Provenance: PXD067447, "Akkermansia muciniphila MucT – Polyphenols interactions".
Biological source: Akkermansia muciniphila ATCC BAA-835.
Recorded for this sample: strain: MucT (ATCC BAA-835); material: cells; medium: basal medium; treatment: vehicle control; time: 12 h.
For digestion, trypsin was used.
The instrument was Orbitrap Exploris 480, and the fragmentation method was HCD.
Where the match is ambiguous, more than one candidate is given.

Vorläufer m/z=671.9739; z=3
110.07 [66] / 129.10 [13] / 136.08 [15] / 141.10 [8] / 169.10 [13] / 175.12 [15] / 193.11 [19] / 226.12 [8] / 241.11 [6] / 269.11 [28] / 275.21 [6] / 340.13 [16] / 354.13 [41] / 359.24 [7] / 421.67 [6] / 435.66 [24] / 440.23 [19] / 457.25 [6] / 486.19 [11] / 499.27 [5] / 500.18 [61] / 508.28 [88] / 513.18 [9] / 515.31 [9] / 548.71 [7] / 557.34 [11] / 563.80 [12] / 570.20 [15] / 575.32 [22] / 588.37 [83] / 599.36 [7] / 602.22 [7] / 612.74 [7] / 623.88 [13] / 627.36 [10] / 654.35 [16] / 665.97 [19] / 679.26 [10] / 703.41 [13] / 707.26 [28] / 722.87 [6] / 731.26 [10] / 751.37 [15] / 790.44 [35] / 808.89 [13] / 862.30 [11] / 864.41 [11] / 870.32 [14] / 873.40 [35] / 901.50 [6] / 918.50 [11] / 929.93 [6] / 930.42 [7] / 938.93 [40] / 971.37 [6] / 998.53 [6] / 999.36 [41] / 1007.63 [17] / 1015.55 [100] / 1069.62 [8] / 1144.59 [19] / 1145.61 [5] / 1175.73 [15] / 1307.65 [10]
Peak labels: {"H immonium": 110.07, "Y immonium": 136.08, "y1": 175.12, "int. PQ": 226.12, "a2": 241.11, "b2": 269.11, "b6++": 354.13, "y3": 359.24, "b7++": 435.66, "y9-H2O++": 499.27, "b8++": 500.18, "y9++": 508.28, "b4": 513.18, "b9++": 548.71, "y10-H2O++": 563.80, "b5": 570.20, "y5": 575.32, "b10++": 612.74, "prec-H2O+++": 665.97, "a6": 679.26, "y6": 703.41, "b6": 707.26, "y12++": 722.87, "y13++": 751.37, "y7": 790.44, "y14++": 808.89, "y15-H2O++": 864.41, "b7": 870.32, "y15++": 873.40, "y8": 918.50, "y16-H2O++": 929.93, "y16-NH3++": 930.42, "y16++": 938.93, "a8": 971.37, "y9-NH3": 998.53, "b8": 999.36, "y9": 1015.55, "y10": 1144.59, "y11": 1307.65}
Peptide matches:
  HMEDGHYEPQSKSELAR [very strong]
Modifications: none; Chemical formula: C84H128N26O30S; Calculated mass: 2012.9010 Da; Precursor error: -0.6 ppm; Share of listed intensity explained: 72%; Bond coverage: 14 of 16; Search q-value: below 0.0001; From protein: Ribonuclease R (rnr, B2UQL2); Protein positions: 12-28; Precursor neutral mass: 2012.900 Da; Order not shown by the fragments: S13-E14, L15-A16